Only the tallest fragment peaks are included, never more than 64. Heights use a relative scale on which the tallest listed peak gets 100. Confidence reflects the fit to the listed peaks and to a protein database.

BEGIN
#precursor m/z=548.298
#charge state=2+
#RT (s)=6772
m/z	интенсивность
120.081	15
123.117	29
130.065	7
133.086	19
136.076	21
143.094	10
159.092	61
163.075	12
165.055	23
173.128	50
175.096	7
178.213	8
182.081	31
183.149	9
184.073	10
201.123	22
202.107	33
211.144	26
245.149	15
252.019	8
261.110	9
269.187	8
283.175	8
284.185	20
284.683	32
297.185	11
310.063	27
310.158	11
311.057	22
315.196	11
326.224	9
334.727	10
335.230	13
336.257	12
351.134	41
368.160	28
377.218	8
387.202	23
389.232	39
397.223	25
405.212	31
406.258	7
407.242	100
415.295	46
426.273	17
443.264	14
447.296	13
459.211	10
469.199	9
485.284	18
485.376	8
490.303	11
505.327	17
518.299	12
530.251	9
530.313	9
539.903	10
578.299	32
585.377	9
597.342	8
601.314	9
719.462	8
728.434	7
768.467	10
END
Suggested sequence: SLFGIPLWY (prob. 99%)
Mods: none; Molecular formula: C57H78N10O12; Monoisotopic mass: 1094.5801 Da; Intensity explained: 32%; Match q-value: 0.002; Observed mass: 1094.581 Da
Fragment assignments:
y1+ +Y	182.081
y2+ +W	368.160
y4+ +PL	578.299
b2+ +SL	201.123
b4+ +FG	405.212
b5+ +I	518.299
b7+ +PL	728.434
b4-H2O+	387.202
b6-H2O+	597.342
a2+	173.128
a4+	377.218
a5+	490.303
int PLW	397.223
Imm-F	120.081
Imm-Y	136.076
Imm-W	159.092

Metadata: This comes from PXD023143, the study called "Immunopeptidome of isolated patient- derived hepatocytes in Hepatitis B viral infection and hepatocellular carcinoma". The biological source of the sample is Homo sapiens. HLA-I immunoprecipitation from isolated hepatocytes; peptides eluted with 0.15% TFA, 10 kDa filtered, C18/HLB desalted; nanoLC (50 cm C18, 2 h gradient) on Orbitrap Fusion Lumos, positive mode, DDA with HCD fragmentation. The sample: extract: HLA-I bound peptides (immunoprecipitation). No digest: the peptides were measured without adding a protease. How were the spectra acquired? On Orbitrap Fusion Lumos, using HCD.